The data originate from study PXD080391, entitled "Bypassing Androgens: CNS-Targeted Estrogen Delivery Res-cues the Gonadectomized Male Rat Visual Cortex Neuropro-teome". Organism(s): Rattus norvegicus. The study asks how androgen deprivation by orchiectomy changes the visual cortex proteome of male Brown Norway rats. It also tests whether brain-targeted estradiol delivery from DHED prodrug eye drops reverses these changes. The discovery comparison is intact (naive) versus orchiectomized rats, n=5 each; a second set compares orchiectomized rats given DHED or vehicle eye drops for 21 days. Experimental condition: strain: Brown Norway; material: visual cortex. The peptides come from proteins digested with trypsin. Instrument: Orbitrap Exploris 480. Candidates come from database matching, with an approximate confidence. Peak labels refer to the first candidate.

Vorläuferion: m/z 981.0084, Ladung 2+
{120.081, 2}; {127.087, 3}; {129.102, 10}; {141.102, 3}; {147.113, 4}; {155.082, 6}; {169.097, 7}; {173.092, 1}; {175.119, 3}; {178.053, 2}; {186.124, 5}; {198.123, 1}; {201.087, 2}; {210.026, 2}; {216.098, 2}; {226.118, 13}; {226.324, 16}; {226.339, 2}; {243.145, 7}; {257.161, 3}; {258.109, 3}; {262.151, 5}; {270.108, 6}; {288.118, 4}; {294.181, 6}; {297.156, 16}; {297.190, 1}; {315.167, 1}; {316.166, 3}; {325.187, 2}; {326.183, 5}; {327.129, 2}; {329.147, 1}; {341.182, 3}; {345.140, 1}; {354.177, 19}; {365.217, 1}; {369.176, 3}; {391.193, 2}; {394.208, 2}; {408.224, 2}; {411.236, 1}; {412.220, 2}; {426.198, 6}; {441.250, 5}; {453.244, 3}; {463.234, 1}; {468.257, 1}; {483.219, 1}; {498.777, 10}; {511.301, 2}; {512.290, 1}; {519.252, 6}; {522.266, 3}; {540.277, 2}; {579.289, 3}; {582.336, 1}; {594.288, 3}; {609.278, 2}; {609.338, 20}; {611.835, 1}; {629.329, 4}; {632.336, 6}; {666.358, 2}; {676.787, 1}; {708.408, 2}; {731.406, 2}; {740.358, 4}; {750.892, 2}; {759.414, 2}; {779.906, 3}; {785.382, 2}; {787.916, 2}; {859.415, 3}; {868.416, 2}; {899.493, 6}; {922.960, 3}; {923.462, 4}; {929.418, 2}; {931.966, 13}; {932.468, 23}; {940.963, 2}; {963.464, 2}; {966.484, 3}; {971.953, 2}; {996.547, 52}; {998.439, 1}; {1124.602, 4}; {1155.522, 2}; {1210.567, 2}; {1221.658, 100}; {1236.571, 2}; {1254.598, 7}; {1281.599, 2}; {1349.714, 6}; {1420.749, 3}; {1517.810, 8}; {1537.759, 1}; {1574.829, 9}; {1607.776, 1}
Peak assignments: 175.119 = y1; 262.151 = y2; 391.193 = y3; 519.252 = y4; 632.336 = y5; 731.406 = y6; 899.493 = y8; 996.547 = y9; 498.777 = y9^2; 1124.602 = y10; 1221.658 = y11; 1349.714 = y12; 1420.749 = y13; 1517.810 = y14; 759.414 = y14^2; 1574.829 = y15; 787.916 = y15^2; 201.087 = b2; 288.118 = b3; 740.358 = b8; 666.358 = y12-H2O^2; 750.892 = y14-NH3^2; 270.108 = b3-H2O; 369.176 = b4-H2O; 426.198 = b5-H2O; 594.288 = b7-H2O; 173.092 = a2; 127.087 = int. GP-CO; 141.102 = int. PA-CO; 155.082 = int. GP; 169.097 = int. PA; 198.123 = int. QP-CO; 226.118 = int. QP; 258.109 = int. QE; 297.156 = int. PAQ; 315.167 = int. ASVG; 325.187 = int. VGPA; 327.129 = int. QES-H2O; 341.182 = int. SVGP; 345.140 = int. QES; 354.177 = int. QPQ; 365.217 = int. PPAV; 394.208 = int. PAQP; 522.266 = int. PAQPQ
Likeliest peptide: EASVGPAQPQPPAVIQESR [99%]
Modifications: none
Error: +0.4 ppm
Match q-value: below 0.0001
Measured neutral mass: 1960.002 Da